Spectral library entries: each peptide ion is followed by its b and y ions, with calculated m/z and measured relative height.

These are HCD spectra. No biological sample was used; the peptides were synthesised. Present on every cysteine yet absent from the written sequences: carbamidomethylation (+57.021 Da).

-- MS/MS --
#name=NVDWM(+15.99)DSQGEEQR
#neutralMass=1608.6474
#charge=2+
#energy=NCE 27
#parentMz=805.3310
# mz,intensity,Annotation
1396.54,100.0,y11
1281.52,43.3,y10
1178.44,4.6,b10
1095.44,72.2,y9
992.38,7.8,b8
948.40,76.1,y8
864.32,4.4,b7
833.37,42.4,y7
777.29,6.5,b6
748.31,10.9,y12++
746.34,25.1,y6
698.78,32.3,y11++
662.26,16.0,b5
641.26,31.9,y10++
618.28,67.6,y5
561.26,11.3,y4
548.22,13.0,y9++
515.22,20.2,b4
432.22,31.0,y3
329.15,48.8,b3
303.18,21.7,y2
214.12,71.5,b2
175.12,14.3,y1

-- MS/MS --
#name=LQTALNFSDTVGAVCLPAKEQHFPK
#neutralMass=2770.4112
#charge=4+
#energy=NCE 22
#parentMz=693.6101
# mz,intensity,Annotation
1091.54,5.7,b10
992.50,3.0,y18++
990.49,2.6,b9
948.99,6.9,y17++
891.47,6.9,y16++
875.46,2.7,b8
844.10,8.4,y23+++
840.95,11.5,y15++
810.41,2.6,y22+++
791.41,100.0,y14++
788.43,4.2,b7
762.90,8.6,y13++
727.38,6.0,y12++
677.85,5.0,y11++
662.00,1.5,y18+++
656.35,1.9,y5
641.36,8.0,b6
594.65,2.2,y16+++
560.97,4.2,y15+++
541.29,1.6,y9++
527.95,3.4,y14+++
527.32,6.3,b5
414.23,2.4,b4
343.20,2.3,b3
244.17,1.9,y2
242.15,13.1,b2
147.11,1.1,y1

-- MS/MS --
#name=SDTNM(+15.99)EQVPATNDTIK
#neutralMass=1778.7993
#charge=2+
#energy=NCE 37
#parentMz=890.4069
# mz,intensity,Annotation
1362.66,0.7,y12
1215.62,3.9,y11
1086.58,2.9,y10
958.52,15.9,y9
921.36,1.0,b8
859.45,100.0,y8
822.29,3.2,b7
762.40,6.6,y7
694.23,5.0,b6
691.36,16.5,y6
590.31,12.3,y5
565.19,9.8,b5
476.27,9.8,y4
430.23,1.1,y8++
418.16,5.3,b4
361.24,11.3,y3
304.11,3.7,b3
260.20,5.6,y2
203.07,8.3,b2
147.11,8.1,y1

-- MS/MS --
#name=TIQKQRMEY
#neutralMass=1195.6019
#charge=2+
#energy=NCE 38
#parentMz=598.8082
# mz,intensity,Annotation
1095.56,1.9,y8
982.48,100.0,y7
854.42,64.1,y6
755.45,1.6,b6
726.32,43.3,y5
598.27,17.3,y4
548.28,3.0,y8++
508.27,3.8,b8++
491.74,2.4,y7++
427.71,3.4,y6++
378.23,4.3,b6++
343.20,2.9,b3
236.15,7.2,b4++
215.14,15.8,b2
182.08,10.4,y1

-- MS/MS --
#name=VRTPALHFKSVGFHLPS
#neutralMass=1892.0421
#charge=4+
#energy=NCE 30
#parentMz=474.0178
# mz,intensity,Annotation
922.53,1.8,b8
843.44,0.7,y8
789.44,9.8,b14++
775.46,10.7,b7
720.91,21.0,b13++
657.34,4.0,y6
647.37,1.9,b12++
638.40,23.0,b6
628.33,4.2,y11++
618.86,0.8,b11++
600.31,0.6,y5
569.33,3.0,b10++
564.32,22.5,b15+++
559.80,1.6,y10++
526.63,71.5,b14+++
525.81,5.3,b9++
525.31,19.3,b5
512.95,0.7,y14+++
461.77,6.5,b8++
456.92,0.6,y12+++
453.25,0.7,y4
419.22,1.5,y11+++
412.91,1.1,b11+++
388.23,21.0,b7++
379.89,1.6,b10+++
378.71,0.4,y7++
357.22,4.4,b3
316.19,4.3,y3
263.16,0.6,b5++
256.18,1.6,b2
227.64,0.8,b4++
203.10,100.0,y2
106.05,6.0,y1

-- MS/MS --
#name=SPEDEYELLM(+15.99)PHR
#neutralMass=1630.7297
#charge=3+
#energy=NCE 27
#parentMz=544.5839
# mz,intensity,Annotation
1223.51,0.6,b10
1203.58,0.4,y9
1076.48,7.0,b9
1074.54,1.8,y8
963.39,25.1,b8
911.48,5.0,y7
850.31,25.4,b7
782.43,11.3,y6
772.86,5.9,y12++
729.32,1.5,b12++
724.33,22.4,y11++
721.27,8.3,b6
669.35,28.1,y5
659.81,14.1,y10++
602.29,5.6,y9++
558.20,10.0,b5
556.27,52.8,y4
537.77,9.7,y8++
456.24,3.6,y7++
429.16,4.9,b4
409.23,100.0,y3
391.72,10.7,y6++
335.18,12.7,y5++
314.13,6.5,b3
312.18,3.5,y2
278.64,11.6,y4++
205.12,14.0,y3++
185.09,15.7,b2
175.12,10.5,y1
156.59,0.3,y2++

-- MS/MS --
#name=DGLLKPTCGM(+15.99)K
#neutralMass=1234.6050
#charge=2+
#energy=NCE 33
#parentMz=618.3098
# mz,intensity,Annotation
950.48,15.3,y8
942.47,5.2,b9
837.40,29.9,y7
709.30,92.5,y6
612.25,2.3,y5
560.80,12.9,y10++
527.32,1.7,b5
511.20,5.8,y4
475.74,5.7,y8++
419.20,9.7,y7++
399.22,13.8,b4
355.15,2.5,y6++
351.17,6.0,y3
294.15,4.0,y2
286.14,100.0,b3
173.06,4.9,b2
147.11,8.8,y1